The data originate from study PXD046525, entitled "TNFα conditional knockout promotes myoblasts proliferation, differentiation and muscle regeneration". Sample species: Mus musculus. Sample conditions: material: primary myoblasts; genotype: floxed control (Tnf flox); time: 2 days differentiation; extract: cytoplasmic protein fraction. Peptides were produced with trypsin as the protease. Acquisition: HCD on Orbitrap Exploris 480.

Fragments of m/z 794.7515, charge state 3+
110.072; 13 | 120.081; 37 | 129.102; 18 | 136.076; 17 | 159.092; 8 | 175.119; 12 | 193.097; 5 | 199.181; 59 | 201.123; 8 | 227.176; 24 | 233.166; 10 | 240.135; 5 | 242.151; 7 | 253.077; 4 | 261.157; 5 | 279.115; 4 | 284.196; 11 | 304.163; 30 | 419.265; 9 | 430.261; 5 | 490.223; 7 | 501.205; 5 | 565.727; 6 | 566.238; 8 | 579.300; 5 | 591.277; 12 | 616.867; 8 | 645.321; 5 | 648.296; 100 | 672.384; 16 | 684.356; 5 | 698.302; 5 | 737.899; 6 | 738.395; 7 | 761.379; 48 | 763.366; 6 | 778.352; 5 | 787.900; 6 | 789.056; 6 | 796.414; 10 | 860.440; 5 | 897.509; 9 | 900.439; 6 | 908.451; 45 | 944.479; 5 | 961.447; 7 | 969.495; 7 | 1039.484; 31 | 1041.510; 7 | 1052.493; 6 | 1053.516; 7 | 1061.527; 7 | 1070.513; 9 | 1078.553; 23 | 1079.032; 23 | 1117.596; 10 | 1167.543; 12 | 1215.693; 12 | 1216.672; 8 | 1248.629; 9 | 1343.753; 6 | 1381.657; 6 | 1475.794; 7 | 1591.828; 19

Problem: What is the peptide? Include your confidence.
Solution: LLGYSEKPLTLQMFIGTADER
P(correct): 0.99
Not ruled out: none close

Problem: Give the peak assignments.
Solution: 648.296 is y6; 199.181 is a2; 761.379 is y7; 908.451 is y8; 120.081 is imm F; 1039.484 is y9; 304.163 is y2; 227.176 is b2; 1078.553 is y19^2; 1591.828 is y14; 136.076 is imm Y; 672.384 is b12^2; 591.277 is y5; 175.119 is y1; 1215.693 is b11; 1167.543 is y10; 284.196 is b3; 233.166 is int(FI-CO); 796.414 is y14^2; 1041.510 is y18-NH3^2; 242.151 is int(LQ); 738.395 is b13^2 13C; 490.223 is y4; 737.899 is b13^2; 787.900 is y14-NH3^2; 1343.753 is b12; 1381.657 is y12; 261.157 is int(FI); 645.321 is b6-H2O; 279.115 is int(MF)